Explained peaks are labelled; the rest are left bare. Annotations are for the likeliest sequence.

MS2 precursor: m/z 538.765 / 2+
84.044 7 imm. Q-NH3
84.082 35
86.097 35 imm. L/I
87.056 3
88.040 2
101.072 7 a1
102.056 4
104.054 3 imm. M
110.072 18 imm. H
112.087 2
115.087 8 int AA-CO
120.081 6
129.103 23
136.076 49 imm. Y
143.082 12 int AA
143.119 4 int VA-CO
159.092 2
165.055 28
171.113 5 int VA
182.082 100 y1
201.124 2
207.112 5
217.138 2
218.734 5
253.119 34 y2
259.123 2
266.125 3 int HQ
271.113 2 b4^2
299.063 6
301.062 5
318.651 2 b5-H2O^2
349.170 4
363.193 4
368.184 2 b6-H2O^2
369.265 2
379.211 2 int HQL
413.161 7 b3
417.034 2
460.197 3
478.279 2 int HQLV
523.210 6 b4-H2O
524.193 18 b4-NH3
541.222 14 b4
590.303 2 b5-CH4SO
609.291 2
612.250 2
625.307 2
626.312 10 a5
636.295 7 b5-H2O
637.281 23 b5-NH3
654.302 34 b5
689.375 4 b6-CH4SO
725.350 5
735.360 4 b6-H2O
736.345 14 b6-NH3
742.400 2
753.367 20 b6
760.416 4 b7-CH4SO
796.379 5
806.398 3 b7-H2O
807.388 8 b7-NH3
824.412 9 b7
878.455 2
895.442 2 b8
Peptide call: QM[Oxidation]HQLVAAY [firm, 99%]
Calculated monoisotopic mass: 1075.5121 Da; Intensity explained: 75%; Bond coverage: 6 of 8

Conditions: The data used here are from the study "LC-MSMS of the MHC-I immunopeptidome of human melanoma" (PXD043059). Sample from Homo sapiens. Recorded for this sample: extract: MHC class I immunoprecipitated peptides. Measurement was carried out with no protease digestion. Spectrometer: orbitrap.